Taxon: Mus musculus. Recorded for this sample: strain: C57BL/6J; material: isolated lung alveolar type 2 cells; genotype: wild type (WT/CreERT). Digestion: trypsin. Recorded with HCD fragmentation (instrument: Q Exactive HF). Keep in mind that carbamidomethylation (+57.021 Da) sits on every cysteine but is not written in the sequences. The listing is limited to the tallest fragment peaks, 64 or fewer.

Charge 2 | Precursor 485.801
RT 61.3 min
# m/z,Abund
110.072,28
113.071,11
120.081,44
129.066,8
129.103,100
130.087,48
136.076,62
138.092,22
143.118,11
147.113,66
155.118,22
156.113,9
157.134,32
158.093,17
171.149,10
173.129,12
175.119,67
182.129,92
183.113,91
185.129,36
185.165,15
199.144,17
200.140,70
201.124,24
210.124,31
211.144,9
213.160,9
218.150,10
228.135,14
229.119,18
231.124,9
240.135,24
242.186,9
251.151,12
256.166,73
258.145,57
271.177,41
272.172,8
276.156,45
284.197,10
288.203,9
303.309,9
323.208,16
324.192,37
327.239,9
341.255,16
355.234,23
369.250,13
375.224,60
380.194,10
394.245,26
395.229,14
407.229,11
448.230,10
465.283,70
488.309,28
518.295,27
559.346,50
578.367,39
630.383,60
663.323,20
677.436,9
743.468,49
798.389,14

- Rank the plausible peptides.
  QVLAAIVEK
Estimated confidence: 0.99

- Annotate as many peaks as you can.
  129.103  y1-18
130.087  y1-17
147.113  y1
157.134  LA-28 internal
185.129  LA internal
185.165  VL-28 internal
200.140  a2
201.124  VE-28 internal
210.124  b2-18
213.160  VL internal
228.135  b2
229.119  VE internal
256.166  LAA internal
258.145  y2-18
276.156  y2
284.197  VLA internal
323.208  b3-18
324.192  b3-17
355.234  VLAA internal
369.250  LAAI internal
375.224  y3
394.245  b4-18
395.229  b4-17
465.283  b5-18
488.309  y4
559.346  y5
578.367  b6-18
630.383  y6
677.436  b7-18
743.468  y7

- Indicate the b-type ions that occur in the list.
  b2.

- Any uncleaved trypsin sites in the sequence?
  Missed sites: 0.

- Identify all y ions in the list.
  y1, y2, y3, y4, y5, y6 and y7.

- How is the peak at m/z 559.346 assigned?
  The ion y5 accounts for m/z 559.346: the last 5 residues (AIVEK), charge 1+.